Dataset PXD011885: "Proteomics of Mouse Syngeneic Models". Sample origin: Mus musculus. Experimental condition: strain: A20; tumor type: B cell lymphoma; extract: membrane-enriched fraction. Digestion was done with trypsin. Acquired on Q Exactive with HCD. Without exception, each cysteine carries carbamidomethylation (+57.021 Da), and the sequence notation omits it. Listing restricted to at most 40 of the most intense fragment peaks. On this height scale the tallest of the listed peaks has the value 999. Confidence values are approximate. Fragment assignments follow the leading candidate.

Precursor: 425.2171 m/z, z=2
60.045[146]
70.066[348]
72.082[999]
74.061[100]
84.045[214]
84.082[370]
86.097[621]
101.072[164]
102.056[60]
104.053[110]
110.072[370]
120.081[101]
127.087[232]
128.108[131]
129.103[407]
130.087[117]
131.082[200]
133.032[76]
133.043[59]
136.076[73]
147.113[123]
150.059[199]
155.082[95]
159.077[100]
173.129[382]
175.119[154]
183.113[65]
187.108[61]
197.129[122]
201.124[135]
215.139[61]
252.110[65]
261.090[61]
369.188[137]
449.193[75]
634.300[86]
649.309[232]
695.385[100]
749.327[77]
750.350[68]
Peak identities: 60.045 is imm S | 72.082 is imm V | 74.061 is imm T | 86.097 is imm L/I | 133.043 is imm C(cam) | 173.129 is a2 | 175.119 is y1 | 183.113 is b2-H2O | 201.124 is b2 | 449.193 is y3 | 649.309 is y5 | 750.350 is y6
Top hit: VTSLCNR
How sure: good, 95%
Modified residues: only the fixed ones | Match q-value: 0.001 | Protein match: Nuclear pore complex protein Nup98-Nup96 (Nup98, Q6PFD9) | Neutral mass: 848.420 Da | Order not shown by the fragments: S3-L4, C5-N6